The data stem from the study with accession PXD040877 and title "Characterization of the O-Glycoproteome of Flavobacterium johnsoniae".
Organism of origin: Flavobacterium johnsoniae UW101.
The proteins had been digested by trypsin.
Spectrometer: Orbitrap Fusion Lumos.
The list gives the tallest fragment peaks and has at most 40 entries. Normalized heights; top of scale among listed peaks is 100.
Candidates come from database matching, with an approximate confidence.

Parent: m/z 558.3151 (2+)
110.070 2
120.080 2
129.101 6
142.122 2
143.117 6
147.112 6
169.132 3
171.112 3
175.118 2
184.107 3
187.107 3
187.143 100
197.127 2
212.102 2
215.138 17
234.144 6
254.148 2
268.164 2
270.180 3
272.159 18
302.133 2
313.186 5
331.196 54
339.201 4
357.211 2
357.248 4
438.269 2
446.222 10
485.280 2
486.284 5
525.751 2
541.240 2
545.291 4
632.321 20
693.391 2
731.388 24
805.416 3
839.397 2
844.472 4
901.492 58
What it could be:
#1 TIGLVSVDPSK (99%)
Mods: none | Matched intensity: 88% | Cleavages seen: 9 of 10 | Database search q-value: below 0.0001 | Protein: Fused isobutyryl-CoA mutase (icmF, A5FHG1) | Protein positions: 228-238 | Organism: Flavobacterium johnsoniae | Residues the ladder does not order: T1-I2
Identified fragments: 187.14 a2, 901.49 y9, 331.20 y3, 731.39 y7, 632.32 y6, 272.16 b3, 215.14 b2, 446.22 y4, 143.12 internal IG-CO, 234.14 y2, 129.10 y1-H2O, 147.11 y1, 313.19 y3-H2O, 844.47 y8, 545.29 y5, 270.18 internal GLV, 171.11 internal IG, 187.11 internal VS, 254.15 b3-H2O, 357.21 internal GLVS, 302.13 internal SVD, 197.13 b2-H2O